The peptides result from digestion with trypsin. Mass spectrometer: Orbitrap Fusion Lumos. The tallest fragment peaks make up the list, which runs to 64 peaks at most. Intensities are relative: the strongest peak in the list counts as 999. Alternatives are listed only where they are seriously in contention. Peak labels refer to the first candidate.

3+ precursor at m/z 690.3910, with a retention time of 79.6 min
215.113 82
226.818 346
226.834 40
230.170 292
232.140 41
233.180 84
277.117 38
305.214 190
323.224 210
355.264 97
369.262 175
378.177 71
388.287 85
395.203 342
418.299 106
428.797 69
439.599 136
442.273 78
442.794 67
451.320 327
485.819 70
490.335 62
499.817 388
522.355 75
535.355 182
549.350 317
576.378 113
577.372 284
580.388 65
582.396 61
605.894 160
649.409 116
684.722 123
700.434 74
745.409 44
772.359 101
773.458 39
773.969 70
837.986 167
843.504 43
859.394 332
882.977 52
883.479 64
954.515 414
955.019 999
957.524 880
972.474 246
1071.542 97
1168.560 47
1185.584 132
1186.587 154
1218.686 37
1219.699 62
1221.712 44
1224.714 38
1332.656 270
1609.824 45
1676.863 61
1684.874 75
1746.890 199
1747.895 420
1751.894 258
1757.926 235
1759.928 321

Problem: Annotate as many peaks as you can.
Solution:
y2 +GR: 232.140
y3 +Y: 395.203
y6 +TFE: 772.359
y7 +S: 859.394
y8 +L: 972.474
y9 +V: 1071.542
y10 +N: 1185.584
y11 +F: 1332.656
b1++ +[TMTpro]-K[TMTpro]: 369.262
b2++ +F: 442.794
b3++ +N: 499.817
b4++ +V: 549.350
b5++ +L: 605.894
b6++ +S: 649.409
b8++ +TF: 773.458
b9++ +E: 837.986
y2-NH3: 215.113
y3-NH3: 378.177
y10-NH3: 1168.560
precursor-NH3+++: 684.722
intact tag: 305.214
y10 isotope: 1186.587

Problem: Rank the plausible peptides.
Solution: [TMTpro]-K[TMTpro]FNVLSTFEYGR (confidence 0.99)